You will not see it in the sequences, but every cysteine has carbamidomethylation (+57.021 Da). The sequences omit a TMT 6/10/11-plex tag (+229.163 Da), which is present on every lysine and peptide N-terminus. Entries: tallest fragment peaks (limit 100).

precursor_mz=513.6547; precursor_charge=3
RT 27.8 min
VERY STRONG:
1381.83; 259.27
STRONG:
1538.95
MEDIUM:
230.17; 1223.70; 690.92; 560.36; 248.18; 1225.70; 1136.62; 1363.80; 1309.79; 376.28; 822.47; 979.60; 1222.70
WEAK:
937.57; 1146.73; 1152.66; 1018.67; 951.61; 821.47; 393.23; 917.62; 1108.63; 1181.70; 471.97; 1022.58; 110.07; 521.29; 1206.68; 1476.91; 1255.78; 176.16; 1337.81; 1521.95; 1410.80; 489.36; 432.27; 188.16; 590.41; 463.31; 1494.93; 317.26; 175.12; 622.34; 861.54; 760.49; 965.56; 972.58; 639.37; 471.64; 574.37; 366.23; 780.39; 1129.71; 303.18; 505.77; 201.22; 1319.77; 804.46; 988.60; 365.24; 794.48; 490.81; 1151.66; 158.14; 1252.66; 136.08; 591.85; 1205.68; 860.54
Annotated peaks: y1 at 376.28, y2 at 463.31, y3 at 560.36, y4 at 917.62, y5 at 1018.67, y6 at 1146.73, b1 at 393.23, b2 at 521.29, b3 at 622.34, b4 at 979.60, y6-17 at 1129.71, a1 at 365.24, a4 at 951.61, prec at 1538.95, Imm-Y at 136.08, cleaved tag at 230.17
Putative IDs: {"YQTKPSK": "good"}
Chemical formula: C62[13C]12H122N13[15N]3O18
Calculated mass: 1537.9437 Da
Error: -0.9 ppm
Intensity explained: 27%
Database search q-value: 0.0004
Protein: Spore cortex-lytic enzyme (sleB, P50739)
Residues: 128-134
Taxon: Bacillus subtilis
Precursor neutral mass: 1537.942 Da
Order taken from the database: none

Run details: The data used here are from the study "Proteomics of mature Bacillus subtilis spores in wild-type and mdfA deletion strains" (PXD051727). Sample organism: Bacillus subtilis PY79. The sample: strain: PY79; material: mature spores; extract: high pH reversed-phase peptide fraction; fraction: 7. The peptides result from digestion with trypsin. Instrument of acquisition: Orbitrap Fusion.